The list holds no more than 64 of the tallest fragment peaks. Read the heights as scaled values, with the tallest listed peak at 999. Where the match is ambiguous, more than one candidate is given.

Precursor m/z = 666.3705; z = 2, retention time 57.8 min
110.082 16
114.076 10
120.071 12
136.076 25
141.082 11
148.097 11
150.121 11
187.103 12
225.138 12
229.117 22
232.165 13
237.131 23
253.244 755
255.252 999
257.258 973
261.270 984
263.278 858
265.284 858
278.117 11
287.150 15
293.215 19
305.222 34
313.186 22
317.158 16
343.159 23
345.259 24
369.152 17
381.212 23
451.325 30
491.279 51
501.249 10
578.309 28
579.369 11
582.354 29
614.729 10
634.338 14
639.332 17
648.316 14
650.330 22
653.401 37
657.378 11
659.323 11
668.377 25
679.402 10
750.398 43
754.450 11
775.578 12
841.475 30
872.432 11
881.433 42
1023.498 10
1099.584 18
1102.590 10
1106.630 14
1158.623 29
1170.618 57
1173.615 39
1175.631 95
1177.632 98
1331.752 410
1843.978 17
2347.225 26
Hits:
* [+304.2071]-ADSTAMK[+304.2071]: 0.90
Modifications: a TMTpro tag on the N-terminus and a TMTpro tag on K7 | Monoisotopic mass: 1330.7412 Da | Precursor mass error: -11.1 ppm | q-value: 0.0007 | Neutral mass: 1330.726 Da | Residues the ladder does not order: A1-D2
Fragment assignments: 451.33 y1+, 491.28 b2+, 578.31 b3+, 582.35 y2+, 653.40 y3+, 657.38 prec-H2O++, 750.40 b5+, 754.45 y4+, 841.48 y5+, 881.43 b6+, 1331.75 prec+

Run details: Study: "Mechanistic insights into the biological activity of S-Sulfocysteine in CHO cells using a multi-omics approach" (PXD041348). Species sampled: Cricetulus griseus. Sample conditions: run type: fraction series; strain: CHO-K1 GS; material: cells; extract: tryptic peptides, high pH reversed-phase fraction; fraction: fraction 2. Cleavage enzyme: trypsin. Instrument used: timsTOF Pro.